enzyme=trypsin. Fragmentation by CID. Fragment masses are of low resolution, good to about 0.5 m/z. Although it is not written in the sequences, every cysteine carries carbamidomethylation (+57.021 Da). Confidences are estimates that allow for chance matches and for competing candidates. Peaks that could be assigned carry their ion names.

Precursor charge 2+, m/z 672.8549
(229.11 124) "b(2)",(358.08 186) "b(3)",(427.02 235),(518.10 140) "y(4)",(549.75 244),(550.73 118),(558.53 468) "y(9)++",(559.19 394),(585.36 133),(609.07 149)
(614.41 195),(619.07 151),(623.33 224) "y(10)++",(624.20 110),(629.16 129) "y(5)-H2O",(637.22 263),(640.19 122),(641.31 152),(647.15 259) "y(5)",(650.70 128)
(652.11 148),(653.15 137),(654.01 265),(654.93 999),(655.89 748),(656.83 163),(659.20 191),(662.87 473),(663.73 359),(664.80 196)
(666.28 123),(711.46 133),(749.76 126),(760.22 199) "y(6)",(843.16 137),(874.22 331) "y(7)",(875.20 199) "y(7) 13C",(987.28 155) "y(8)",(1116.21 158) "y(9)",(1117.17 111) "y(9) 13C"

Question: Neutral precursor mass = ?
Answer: It comes to 1343.695 Da, via (m/z − 1.00728) × 2.

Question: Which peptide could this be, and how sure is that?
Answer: VEELNLEENKK - high, 99%

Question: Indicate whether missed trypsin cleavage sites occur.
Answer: 1 (after K10).

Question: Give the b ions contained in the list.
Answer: b2 and b3.